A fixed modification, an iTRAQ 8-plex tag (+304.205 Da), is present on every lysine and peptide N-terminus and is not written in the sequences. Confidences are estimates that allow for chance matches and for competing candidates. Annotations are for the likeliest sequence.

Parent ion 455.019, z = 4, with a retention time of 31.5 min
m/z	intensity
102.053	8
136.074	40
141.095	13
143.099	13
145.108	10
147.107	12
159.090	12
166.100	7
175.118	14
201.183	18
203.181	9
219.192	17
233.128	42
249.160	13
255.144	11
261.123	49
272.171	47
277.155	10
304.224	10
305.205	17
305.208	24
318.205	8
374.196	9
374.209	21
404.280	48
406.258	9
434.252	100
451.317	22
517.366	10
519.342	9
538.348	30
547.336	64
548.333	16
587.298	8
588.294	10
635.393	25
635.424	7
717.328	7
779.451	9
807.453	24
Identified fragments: 451.317 y1 +K | 538.348 y2 +S | 635.393 y3 +P | 318.205 y3(2+) | 434.252 b1 +E | 547.336 b2 +I | 807.453 b4 +PY | 406.258 a1 | 519.342 a2 | 374.209 int(IPY) | 136.074 imm. Y
Potential peptides:
* EIPYIYVPSK (99%)
Calculated monoisotopic mass: 1816.0596 Da
Bond coverage: 6 of 9
Source protein: Large ribosomal subunit protein eL8 (rpl7ae, A0A097QVG5)
Location: 74-83
Species: Thermococcus eurythermalis

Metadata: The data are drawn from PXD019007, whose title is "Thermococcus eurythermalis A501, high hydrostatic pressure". Sample source (organism): Thermococcus eurythermalis. Cells lysed in urea/thiourea/CHAPS, reduced, alkylated, acetone precipitated, trypsin digested, 8-plex iTRAQ labelled, pooled, SCX fractionated into 20 fractions; nano-LC C18 35 min gradient, TripleTOF 5600 IDA. Sample conditions: strain: A501; material: cells; medium: Thermococcales rich medium; genome: CP008887-CP008888. Proteins were subjected to digestion with trypsin. MS/MS acquired on TripleTOF 5600.